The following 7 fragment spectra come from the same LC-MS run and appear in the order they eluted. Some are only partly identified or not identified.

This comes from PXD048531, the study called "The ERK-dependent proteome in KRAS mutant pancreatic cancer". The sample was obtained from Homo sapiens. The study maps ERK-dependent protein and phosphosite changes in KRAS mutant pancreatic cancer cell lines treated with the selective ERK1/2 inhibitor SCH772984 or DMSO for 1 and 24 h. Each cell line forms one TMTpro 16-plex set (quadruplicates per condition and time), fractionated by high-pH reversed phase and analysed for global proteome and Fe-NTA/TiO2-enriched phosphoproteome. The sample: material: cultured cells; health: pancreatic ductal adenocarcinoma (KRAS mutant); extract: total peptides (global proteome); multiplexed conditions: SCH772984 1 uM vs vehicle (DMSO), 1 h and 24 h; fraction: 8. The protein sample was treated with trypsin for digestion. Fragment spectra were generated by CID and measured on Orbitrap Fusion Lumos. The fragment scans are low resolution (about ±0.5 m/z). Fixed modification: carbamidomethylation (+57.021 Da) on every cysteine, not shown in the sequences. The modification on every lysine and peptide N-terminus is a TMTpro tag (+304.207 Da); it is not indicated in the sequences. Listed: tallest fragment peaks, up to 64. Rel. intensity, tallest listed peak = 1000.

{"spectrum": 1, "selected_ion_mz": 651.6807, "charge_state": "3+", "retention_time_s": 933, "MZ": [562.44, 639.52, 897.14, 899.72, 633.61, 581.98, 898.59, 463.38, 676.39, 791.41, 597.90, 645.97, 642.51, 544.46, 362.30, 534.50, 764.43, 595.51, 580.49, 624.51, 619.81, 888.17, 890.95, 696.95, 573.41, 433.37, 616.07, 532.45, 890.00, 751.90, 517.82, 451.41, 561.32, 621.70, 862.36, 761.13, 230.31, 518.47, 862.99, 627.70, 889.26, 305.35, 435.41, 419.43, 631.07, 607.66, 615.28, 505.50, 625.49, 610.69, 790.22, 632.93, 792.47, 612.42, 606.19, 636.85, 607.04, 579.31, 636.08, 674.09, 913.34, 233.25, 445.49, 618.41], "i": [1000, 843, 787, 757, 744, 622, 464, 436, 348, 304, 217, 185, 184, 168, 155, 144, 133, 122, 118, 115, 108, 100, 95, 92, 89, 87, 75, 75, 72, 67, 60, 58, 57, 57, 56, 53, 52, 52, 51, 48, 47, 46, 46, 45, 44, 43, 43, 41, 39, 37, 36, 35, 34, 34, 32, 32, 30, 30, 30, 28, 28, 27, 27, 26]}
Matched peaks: 580.49 (y2 +EK) | 764.43 (y4 +PS) | 581.98 (y7^2+ +QNR) | 639.52 (y8^2+ +D) | 696.95 (y9^2+ +N[Deamidated]) | 761.13 (y10^2+ +Q) | 561.32 (b2 +QQ) | 676.39 (b3 +N[Deamidated]) | 791.41 (b4 +D) | 595.51 (b7^2+ +QNR) | 544.46 (b2-NH3) | 433.37 (b1 or y1-H2O) | 645.97 (prec-H2O^3+) | 792.47 (b4 iso1)
Peptide call: QQN[Deamidated]DQNRPSEK
Estimated confidence: 0.98
Close rivals: none
Modified residues: deamidation on N3 | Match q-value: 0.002 | Order not fixed by the main ion series: Q5-R7, P8-S9, E10-K11

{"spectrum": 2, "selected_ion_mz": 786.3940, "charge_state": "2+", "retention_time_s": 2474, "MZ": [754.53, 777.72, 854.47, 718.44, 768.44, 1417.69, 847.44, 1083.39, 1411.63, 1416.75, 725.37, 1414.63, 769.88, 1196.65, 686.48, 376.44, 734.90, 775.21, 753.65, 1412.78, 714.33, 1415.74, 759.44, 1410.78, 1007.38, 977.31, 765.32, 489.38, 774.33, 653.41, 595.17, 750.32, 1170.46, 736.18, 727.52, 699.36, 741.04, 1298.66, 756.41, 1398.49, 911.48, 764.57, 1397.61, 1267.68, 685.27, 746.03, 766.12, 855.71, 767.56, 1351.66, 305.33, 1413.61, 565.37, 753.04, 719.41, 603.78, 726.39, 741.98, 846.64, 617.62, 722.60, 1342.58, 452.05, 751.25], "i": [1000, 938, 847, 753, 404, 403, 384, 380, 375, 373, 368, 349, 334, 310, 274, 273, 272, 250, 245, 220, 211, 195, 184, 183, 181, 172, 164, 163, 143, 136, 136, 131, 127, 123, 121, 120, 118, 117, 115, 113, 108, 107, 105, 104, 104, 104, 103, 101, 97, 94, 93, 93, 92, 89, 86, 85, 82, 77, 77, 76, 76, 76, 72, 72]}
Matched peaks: 565.37 (y4) | 725.37 (y5 +C) | 854.47 (y6 +E) | 1083.39 (y8 +ND) | 1196.65 (y9 +I) | 376.44 (b1 +A) | 489.38 (b2 +I) | 718.44 (b4 +ND) | 847.44 (b5 +E) | 1007.38 (b6 +C) | 1170.46 (b7 +Y) | 1298.66 (b8 +Q) | 1397.61 (b9 +V) | 777.72 (prec-H2O^2+) | 719.41 (b4 iso1) | 726.39 (y5 iso1) | 1398.49 (b9 iso1)
Peptide call: AINDECYQVR
Estimated confidence: 0.99
Close rivals: none
Modified residues: only the fixed ones | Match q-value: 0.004 | Order not fixed by the main ion series: N3-D4

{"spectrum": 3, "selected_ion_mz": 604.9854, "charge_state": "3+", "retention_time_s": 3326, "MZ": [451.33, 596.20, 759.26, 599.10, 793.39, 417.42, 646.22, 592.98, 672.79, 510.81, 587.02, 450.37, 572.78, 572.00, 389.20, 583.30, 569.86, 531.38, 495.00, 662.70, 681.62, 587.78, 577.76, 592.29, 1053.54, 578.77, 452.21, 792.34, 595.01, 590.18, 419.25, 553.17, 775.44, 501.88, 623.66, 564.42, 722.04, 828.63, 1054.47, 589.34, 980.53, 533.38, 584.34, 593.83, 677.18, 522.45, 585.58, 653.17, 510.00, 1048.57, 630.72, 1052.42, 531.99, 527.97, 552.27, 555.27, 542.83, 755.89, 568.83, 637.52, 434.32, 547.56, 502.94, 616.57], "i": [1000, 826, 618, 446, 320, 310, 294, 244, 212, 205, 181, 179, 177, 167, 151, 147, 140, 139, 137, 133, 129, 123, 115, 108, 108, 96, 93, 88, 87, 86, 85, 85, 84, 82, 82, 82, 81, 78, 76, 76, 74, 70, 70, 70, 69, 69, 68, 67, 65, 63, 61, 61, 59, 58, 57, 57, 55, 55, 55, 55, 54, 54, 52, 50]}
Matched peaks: 553.17 (y4) | 1053.54 (y8) | 646.22 (b3 +NNI) | 759.26 (b4 +L) | 419.25 (y6^2+ or b1) | 1054.47 (y8 iso1)
Peptide call: NNILTDHFQYSR at M+1
Estimated confidence: 0.45
Close rivals: none

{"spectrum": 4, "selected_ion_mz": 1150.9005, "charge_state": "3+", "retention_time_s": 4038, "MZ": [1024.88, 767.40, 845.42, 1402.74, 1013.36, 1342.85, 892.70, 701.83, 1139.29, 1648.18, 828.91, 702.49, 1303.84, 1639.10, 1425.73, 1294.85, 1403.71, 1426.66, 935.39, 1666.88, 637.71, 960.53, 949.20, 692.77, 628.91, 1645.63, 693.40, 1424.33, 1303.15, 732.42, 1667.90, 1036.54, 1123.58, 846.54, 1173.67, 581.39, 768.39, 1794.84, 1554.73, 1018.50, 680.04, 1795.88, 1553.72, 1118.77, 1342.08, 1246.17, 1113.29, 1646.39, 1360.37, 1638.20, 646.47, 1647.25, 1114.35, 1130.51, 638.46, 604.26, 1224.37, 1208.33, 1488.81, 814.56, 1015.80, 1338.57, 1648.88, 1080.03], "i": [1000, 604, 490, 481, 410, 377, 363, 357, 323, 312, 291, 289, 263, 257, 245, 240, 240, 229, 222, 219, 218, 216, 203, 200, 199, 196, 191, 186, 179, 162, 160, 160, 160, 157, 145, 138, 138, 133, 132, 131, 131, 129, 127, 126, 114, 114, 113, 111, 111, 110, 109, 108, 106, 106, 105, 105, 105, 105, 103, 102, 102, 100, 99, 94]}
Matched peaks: 604.26 (y5) | 732.42 (y6 +Q) | 845.42 (y7 +L) | 960.53 (y8 +D) | 1123.58 (y9 +Y) | 1338.57 (y11 +NT) | 1425.73 (y12 +S) | 1553.72 (y13 +Q) | 1666.88 (y14 +L) | 1794.84 (y15 +Q) | 1024.88 (y18^2+ +PGV) | 1139.29 (y20^2+ +TQ) | 1342.08 (y24^2+) | 581.39 (b2 +FE) | 767.40 (b4 +GE) | 935.39 (b6 +PA) | 1036.54 (b7 +T) | 1173.67 (b8 +H) | 1402.74 (b10 +TQ) | 701.83 (b10^2+) | 828.91 (b13^2+ +PGV) | 892.70 (b14^2+ +Q) | 949.20 (b15^2+ +L) | 1013.36 (b16^2+ +Q) | 1303.15 (b21^2+) | 1638.20 (b27^2+) | 1648.88 (y14-H2O) | 1018.50 (b7-H2O) | 768.39 (b4 iso1) | 846.54 (y7 iso1) | 1403.71 (b10 iso1) | 1426.66 (y12 iso1) | 1554.73 (y13 iso1) | 1667.90 (y14 iso1) | 1795.88 (y15 iso1)
Peptide call: FEGEPATHTQPGVQLQSNTYDLQESNVR at M+1
Estimated confidence: 0.35
Close rivals: FEGEPATHTQPGVQ[Deamidated]LQSNTYDLQESNVR 0.20; FEGEPATHTQPGVQLQ[Deamidated]SNTYDLQESNVR 0.15; FEGEPATHTQ[Deamidated]PGVQLQSNTYDLQESNVR 0.05

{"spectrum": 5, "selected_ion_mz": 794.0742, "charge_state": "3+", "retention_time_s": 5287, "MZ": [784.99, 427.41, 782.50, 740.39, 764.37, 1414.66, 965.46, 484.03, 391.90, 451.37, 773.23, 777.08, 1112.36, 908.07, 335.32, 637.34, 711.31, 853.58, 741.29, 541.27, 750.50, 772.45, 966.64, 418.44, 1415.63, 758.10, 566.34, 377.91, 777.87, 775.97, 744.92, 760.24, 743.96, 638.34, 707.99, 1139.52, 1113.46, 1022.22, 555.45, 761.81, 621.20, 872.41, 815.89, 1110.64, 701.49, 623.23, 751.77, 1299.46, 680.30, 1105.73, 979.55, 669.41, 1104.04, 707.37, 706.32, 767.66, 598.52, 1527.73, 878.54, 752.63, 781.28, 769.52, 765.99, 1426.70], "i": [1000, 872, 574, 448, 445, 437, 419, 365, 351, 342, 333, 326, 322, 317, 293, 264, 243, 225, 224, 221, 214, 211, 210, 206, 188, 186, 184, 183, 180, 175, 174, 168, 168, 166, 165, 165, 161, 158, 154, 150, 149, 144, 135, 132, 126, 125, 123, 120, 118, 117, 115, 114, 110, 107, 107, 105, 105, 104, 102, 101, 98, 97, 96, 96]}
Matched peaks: 451.37 (y3 +LYR) | 566.34 (y4 +D) | 637.34 (y5 +A) | 750.50 (y6 +L) | 878.54 (y7 +Q) | 979.55 (y8 +T) | 1139.52 (y9 +C) | 1414.66 (y11 +N[Deamidated]C) | 707.99 (y11^2+) | 1527.73 (y12 +L) | 764.37 (y12^2+) | 418.44 (b1 +I) | 555.45 (b2 +H) | 669.41 (b3 +N) | 335.32 (b3^2+) | 782.50 (b4 +L) | 391.90 (b4^2+) | 853.58 (b5 +A) | 427.41 (b5^2+) | 484.03 (b6^2+ +L) | 701.49 (b9^2+ +N[Deamidated]CC) | 815.89 (b11^2+ +TQ) | 872.41 (b12^2+ +L) | 908.07 (b13^2+ +A) | 965.46 (b14^2+ +D) | 1022.22 (b15^2+ +L) | 1415.63 (y11 iso1)
Peptide call: IHNLALN[Deamidated]CCTQLADLYR
Estimated confidence: 0.99
Close rivals: none
Modified residues: deamidation on N7 | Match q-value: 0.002 | Order not fixed by the main ion series: N7-C8, Y16-R17

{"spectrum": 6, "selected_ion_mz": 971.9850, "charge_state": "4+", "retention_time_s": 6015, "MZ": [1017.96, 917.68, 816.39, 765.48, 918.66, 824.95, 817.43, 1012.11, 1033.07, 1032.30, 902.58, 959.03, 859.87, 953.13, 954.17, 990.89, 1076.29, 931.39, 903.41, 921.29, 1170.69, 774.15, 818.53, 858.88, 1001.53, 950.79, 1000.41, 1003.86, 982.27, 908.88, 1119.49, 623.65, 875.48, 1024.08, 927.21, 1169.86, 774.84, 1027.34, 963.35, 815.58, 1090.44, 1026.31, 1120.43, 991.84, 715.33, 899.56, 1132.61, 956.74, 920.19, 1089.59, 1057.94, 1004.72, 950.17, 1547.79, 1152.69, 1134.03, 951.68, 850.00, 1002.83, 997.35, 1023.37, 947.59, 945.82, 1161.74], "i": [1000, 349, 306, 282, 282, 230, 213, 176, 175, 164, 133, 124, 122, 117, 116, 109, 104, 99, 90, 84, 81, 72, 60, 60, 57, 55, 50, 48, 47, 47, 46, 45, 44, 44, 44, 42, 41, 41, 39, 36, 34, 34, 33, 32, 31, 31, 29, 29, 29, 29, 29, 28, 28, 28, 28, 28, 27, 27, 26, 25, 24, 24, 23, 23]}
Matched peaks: 816.39 (y8) | 1089.59 (y11 +ATT) | 953.13 (y20^2+) | 1032.30 (y22^2+ +GT) | 1169.86 (y25^2+ +TSS) | 875.48 (b5) | 1132.61 (b8 +AGE) | 899.56 (y9-H2O) | 1001.53 (y10-NH3) | 859.87 (y18-H2O^2+) | 917.68 (y19^2+ or y9)
Peptide call: EINDVAGEIDSVTSSGTAPSTTVSTAATTPGSAIDTR at M+1
Estimated confidence: 0.80
Close rivals: none

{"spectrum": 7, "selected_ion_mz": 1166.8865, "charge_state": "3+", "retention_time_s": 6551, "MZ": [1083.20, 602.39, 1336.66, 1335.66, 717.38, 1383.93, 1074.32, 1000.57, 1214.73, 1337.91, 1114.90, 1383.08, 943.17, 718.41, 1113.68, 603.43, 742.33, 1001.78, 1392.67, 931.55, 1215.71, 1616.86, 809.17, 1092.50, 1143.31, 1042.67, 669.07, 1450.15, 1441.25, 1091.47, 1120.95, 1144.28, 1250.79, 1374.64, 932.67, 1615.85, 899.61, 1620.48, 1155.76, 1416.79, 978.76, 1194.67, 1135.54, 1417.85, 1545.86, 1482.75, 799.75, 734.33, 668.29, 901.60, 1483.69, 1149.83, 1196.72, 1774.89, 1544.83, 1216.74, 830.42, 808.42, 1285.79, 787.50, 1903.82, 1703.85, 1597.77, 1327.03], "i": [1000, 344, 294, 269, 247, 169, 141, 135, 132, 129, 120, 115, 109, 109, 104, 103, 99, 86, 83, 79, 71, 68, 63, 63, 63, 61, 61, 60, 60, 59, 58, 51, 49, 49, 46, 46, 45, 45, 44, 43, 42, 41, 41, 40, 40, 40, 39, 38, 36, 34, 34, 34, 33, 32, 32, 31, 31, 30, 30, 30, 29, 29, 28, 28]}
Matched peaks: 602.39 (y5) | 717.38 (y6 +D) | 830.42 (y7 +I) | 931.55 (y8 +T) | 1091.47 (y9 +C) | 1335.66 (y11 +PF) | 1482.75 (y12 +F) | 742.33 (y12^2+) | 787.50 (b4) | 901.60 (b5 +N) | 1000.57 (b6 +V) | 1113.68 (b7 +L) | 1214.73 (b8 +T) | 1416.79 (b10 +N[Deamidated]S) | 1544.83 (b11 +Q) | 1615.85 (b12 +A) | 1196.72 (b8-H2O) | 943.17 (b15-H2O^2+) | 1383.08 (b22-H2O^2+ or b22-NH3^2+) | 603.43 (y5 iso1) | 718.41 (y6 iso1) | 932.67 (y8 iso1) | 1215.71 (b8 iso1) | 1417.85 (b10 iso1) | 1483.69 (y12 iso1)
Peptide call: STFFNVLTN[Deamidated]SQASAENFPFCTIDPNESR
Estimated confidence: 0.75
Close rivals: STFFNVLTNSQASAEN[Deamidated]FPFCTIDPNESR 0.10; STFFNVLTNSQ[Deamidated]ASAENFPFCTIDPNESR 0.10